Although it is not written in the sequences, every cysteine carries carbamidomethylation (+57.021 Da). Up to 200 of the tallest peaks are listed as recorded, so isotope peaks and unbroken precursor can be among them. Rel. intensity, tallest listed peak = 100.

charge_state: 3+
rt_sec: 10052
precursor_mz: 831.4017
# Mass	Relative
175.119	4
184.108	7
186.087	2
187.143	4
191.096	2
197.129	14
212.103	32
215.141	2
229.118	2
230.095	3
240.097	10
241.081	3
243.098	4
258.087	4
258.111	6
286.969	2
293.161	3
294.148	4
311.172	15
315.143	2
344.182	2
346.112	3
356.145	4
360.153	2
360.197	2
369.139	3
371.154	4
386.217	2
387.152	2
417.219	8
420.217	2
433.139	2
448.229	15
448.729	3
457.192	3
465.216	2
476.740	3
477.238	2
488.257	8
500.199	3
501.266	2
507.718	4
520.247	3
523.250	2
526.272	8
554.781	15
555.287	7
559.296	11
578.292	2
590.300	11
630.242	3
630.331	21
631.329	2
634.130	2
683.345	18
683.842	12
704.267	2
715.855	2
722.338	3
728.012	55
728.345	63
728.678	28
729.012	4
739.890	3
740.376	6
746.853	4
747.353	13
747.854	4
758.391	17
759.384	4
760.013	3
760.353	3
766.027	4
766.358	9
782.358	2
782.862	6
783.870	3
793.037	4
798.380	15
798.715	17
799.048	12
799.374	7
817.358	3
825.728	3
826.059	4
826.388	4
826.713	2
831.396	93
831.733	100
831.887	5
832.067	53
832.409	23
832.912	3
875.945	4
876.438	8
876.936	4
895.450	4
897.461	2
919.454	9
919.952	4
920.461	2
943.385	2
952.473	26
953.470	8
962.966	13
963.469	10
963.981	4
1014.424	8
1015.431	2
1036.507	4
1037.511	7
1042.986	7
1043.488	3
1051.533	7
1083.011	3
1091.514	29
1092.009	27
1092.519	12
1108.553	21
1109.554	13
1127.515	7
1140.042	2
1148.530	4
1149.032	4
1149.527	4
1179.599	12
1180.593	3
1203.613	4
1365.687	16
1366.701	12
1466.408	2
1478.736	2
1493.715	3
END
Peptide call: VPNPCSSSNAIWAGVGHQAAAGGGAR
Conf.: 99%
Modified residues: only the fixed ones
Molecular formula: C104H162N36O34S
Theoretical neutral mass: 2491.1775 Da
Share of listed intensity explained: 81%
Backbone bonds with an ion: 22 of 25
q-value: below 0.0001
Residues the ladder does not order: S8-N9, G23-A25
Peak annotations:
  175.119 y1
  184.108 int PN-CO
  186.087 int NA
  197.129 b2
  212.103 int PN
  293.161 b3-H2O
  294.148 b3-NH3
  311.172 b3
  315.143 int WAG
  360.153 int SSNA
  360.197 y4
  417.219 y5
  448.229 y10^2
  448.729 y10^2 isotope
  476.740 y11^2
  477.238 y11^2 isotope
  488.257 y6
  526.272 y12^2
  554.781 y13^2
  555.287 y13^2 isotope
  559.296 y7
  590.300 y14^2
  630.331 y8
  631.329 y8 isotope
  683.345 y15^2
  683.842 y15^2 isotope
  728.012 y23^3
  728.345 y23^3 isotope
  728.678 y23^3 2nd isotope
  729.012 y23^3 3rd isotope
  739.890 y16^2
  758.391 y9
  766.027 y24^3
  766.358 y24^3 isotope
  798.380 y25^3
  798.715 y25^3 isotope
  799.048 y25^3 2nd isotope
  825.728 parent-NH3^3
  826.059 parent-NH3^3 isotope
  826.388 parent-NH3^3 2nd isotope
  831.396 parent^3
  831.733 parent^3 isotope
  832.067 parent^3 2nd isotope
  875.945 y19^2
  895.450 y10
  919.454 y20^2
  919.952 y20^2 isotope
  920.461 y20^2 2nd isotope
  943.385 b9
  952.473 y11
  953.470 y11 isotope
  962.966 y21^2
  963.469 y21^2 isotope
  1014.424 b10
  1015.431 b10 isotope
  1042.986 y22^2
  1043.488 y22^2 isotope
  1051.533 y12
  1083.011 y23-NH3^2
  1091.514 y23^2
  1092.009 y23^2 isotope
  1092.519 y23^2 2nd isotope
  1108.553 y13
  1109.554 y13 isotope
  1127.515 b11
  1140.042 y24-NH3^2
  1148.530 y24^2
  1149.032 y24^2 isotope
  1149.527 y24^2 2nd isotope
  1179.599 y14
  1180.593 y14 isotope
  1365.687 y15
  1366.701 y15 isotope
  1478.736 y16

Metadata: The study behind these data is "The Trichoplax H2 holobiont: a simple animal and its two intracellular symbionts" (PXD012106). Organism(s): Trichoplax sp. H2. The sample: material: whole animals. Proteolytic enzyme: trypsin. Mass spectrometer: Q Exactive. Fragmentation method: HCD.